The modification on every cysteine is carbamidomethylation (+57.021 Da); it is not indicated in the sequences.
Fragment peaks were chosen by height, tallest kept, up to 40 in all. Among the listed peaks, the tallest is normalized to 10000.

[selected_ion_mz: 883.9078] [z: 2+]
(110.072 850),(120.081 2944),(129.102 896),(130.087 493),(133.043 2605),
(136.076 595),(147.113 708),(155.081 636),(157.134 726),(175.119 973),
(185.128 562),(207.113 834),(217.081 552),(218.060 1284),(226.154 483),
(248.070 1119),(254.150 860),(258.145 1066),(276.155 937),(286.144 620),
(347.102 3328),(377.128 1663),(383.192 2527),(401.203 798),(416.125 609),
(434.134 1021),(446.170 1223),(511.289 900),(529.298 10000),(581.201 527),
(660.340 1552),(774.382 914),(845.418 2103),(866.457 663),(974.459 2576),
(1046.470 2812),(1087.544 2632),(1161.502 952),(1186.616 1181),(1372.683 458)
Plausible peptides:
1. FSCGEVIEANMPGVEK (high, 99%)
Mods: only the fixed ones; Chemical formula: C75H119N19O26S2; Theoretical neutral mass: 1765.8015 Da; Error: -0.3 ppm; Explained intensity: 81%; Bonds covered: 10 of 15; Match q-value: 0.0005; Precursor neutral mass: 1765.801 Da; Residues whose order the peaks leave open: F1-C3, G4-E5, P12-V14
Assigned peaks: 147.11 y1, 276.16 y2, 529.30 y5, 660.34 y6, 774.38 y7, 845.42 y8, 974.46 y9, 1087.54 y10, 1186.62 y11, 1372.68 y13, 581.20 b5, 129.10 y1-H2O, 130.09 y1-NH3, 258.15 y2-H2O, 511.29 y5-H2O, 377.13 b3-H2O, 207.11 a2, 155.08 internal-PG, 218.06 internal-CG, 248.07 internal-SC, 254.15 internal-PGV, 347.10 internal-CGE, 383.19 internal-PGVE, 434.13 internal-SCGE, 446.17 internal-CGEV, 120.08 Imm-F, 133.04 Imm-C(cam)

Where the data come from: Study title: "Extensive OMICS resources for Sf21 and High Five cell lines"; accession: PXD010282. Organisms in this study: Spodoptera frugiperda and Trichoplusia ni. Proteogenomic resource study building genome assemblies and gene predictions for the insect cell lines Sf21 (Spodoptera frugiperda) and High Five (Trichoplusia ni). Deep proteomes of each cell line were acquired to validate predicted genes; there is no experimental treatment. Experimental condition: strain: Sf21; material: cells; extract: tryptic peptides, high pH reversed-phase prefractionated; method: MaxQuant Andromeda peak list, HCD FTMS. Protease: trypsin. Processing: isotope clusters collapsed and converted to charge 1; other peaks left as measured.